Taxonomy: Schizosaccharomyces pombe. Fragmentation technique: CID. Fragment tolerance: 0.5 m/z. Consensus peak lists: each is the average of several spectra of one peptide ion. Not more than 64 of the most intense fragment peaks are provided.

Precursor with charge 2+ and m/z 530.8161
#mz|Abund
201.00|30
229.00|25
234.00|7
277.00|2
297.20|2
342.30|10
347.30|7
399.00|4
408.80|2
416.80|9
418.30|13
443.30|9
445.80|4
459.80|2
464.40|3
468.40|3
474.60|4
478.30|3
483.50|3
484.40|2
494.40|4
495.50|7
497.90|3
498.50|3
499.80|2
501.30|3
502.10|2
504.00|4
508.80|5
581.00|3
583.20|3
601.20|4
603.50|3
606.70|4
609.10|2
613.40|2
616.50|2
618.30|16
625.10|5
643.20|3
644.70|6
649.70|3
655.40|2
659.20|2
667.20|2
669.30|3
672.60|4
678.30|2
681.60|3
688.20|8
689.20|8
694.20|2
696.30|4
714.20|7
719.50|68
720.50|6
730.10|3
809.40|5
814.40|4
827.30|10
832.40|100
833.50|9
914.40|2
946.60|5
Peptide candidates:
- DIITSLAISK (prob. 0.99)
Modifications: none
Backbone bonds with an ion: 7 of 9
Residues the ladder does not order: D1-I2, S5-L6
Peak labels: 832.40 y8, 719.50 y7, 201.00 a2, 229.00 b2, 618.30 y6, 418.30 y4, 827.30 b8, 342.30 b3, 833.50 y8 iso1, 443.30 b4, 416.80 y8(2+), 234.00 y2, 347.30 y3, 714.20 b7, 720.50 y7 iso1, 809.40 b8-18, 814.40 y8-18, 696.30 b7-18, 643.20 b6, 914.40 b9